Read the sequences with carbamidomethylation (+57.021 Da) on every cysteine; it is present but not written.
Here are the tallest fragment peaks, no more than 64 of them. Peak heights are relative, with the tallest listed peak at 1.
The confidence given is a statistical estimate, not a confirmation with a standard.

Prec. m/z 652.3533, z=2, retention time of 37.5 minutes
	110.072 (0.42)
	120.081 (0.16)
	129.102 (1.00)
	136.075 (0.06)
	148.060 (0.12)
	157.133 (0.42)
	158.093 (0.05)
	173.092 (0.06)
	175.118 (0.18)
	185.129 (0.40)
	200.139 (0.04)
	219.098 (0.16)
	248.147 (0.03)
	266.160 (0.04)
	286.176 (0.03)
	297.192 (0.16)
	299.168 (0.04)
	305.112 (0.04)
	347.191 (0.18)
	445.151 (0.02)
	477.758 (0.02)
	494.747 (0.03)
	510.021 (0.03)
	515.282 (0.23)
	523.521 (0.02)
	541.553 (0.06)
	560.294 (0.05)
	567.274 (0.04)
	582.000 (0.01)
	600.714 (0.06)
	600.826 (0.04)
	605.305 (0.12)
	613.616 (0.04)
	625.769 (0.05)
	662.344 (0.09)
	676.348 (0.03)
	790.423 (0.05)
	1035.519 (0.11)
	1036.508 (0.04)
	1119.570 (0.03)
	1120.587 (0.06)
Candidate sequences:
* IATGGNKFPAKAE - confident
Calculated monoisotopic mass: 1302.6932 Da | Cleavages seen: 7 of 12 | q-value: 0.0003 | Precursor neutral mass: 1302.692 Da
Ions assigned:
| m/z | ion |
|---|---|
| 120.08 | immonium F |
| 148.06 | y1 |
| 157.13 | a2 |
| 185.13 | b2 |
| 219.10 | y2 |
| 286.18 | b3 |
| 297.19 | internal PAK |
| 347.19 | y3 |
| 515.28 | y5 |
| 560.29 | y11^2+ |
| 662.34 | y6 |
| 1119.57 | y11 |

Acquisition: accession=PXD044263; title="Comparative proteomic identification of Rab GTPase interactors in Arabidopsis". Sample species: Arabidopsis thaliana. Sample conditions: strain: Col-0; material: roots; treatment: naphthyl acetic acid; dose: 5 µM; time: 3 days after treatment (17 days growth); medium: 0.3x Murashige and Skoog, 1% sucrose, liquid; extract: anti-GFP co-immunoprecipitation of crosslinked microsomes. enzyme=trypsin. Recorded on Q Exactive.